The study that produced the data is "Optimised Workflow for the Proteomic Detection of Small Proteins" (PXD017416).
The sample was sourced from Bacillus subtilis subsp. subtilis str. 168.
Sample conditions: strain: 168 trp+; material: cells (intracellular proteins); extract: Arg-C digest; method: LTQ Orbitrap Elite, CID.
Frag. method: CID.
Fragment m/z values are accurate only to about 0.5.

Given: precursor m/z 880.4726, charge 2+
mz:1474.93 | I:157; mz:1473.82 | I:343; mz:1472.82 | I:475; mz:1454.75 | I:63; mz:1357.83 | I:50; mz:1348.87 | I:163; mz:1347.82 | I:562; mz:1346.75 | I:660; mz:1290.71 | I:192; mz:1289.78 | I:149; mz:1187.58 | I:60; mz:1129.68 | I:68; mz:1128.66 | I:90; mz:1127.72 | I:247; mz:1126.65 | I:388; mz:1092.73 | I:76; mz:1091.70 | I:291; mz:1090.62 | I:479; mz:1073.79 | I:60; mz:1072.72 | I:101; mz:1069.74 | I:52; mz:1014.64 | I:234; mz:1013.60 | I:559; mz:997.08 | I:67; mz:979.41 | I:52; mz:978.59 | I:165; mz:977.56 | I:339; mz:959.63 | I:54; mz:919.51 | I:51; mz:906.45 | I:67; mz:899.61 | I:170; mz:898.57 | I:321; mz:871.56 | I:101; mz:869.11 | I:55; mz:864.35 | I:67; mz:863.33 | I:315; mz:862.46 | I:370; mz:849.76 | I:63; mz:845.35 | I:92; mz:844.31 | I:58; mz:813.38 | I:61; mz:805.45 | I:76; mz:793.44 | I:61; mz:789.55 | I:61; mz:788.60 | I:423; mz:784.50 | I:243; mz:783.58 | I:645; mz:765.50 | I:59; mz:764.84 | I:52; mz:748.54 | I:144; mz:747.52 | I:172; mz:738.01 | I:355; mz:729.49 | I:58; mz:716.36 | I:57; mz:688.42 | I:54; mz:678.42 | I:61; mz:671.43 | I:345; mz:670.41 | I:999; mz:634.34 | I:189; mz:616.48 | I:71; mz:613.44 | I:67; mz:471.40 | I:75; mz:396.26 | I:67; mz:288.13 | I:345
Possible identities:
1. ALTKGYLDDIPVADIR (prob. 90%)
Mods: none | Chemical formula: C79H130N20O25 | Error: -11.9 ppm | Matched intensity: 82% | Bond coverage: 13 of 15 | From protein: ATP synthase subunit alpha (atpA, P37808) | Protein's organism: Bacillus subtilis | Observed mass: 1758.931 Da
Assigned peaks:
* 288.13 = y_2
* 670.41 = y_6
* 783.58 = y_7
* 898.57 = y_8
* 1013.60 = y_9
* 1126.65 = y_10
* 1289.78 = y_11
* 1346.75 = y_12
* 738.01 = y_13++
* 788.60 = y_14++
* 471.40 = b_5
* 634.34 = b_6
* 747.52 = b_7
* 862.46 = b_8
* 977.56 = b_9
* 1090.62 = b_10
* 1187.58 = b_11
* 1357.83 = b_13
* 1472.82 = b_14
* 793.44 = b_15++
* 765.50 = y_7-H2O
* 396.26 = b_4-H2O
* 616.48 = b_6-H2O
* 729.49 = b_7-H2O
* 959.63 = b_9-H2O
* 1072.72 = b_10-H2O
* 1454.75 = b_14-H2O
* 845.35 = y_15++ or b_8-NH3
* 871.56 = p-H2O++
* 671.43 = y_6 iso1
* 784.50 = y_7 iso1
* 899.61 = y_8 iso1
* 978.59 = b_9 iso1
* 1014.64 = y_9 iso1
* 1073.79 = b_10-H2O iso1
* 1091.70 = b_10 iso1
* 1127.72 = y_10 iso1
* 1347.82 = y_12 iso1
* 1473.82 = b_14 iso1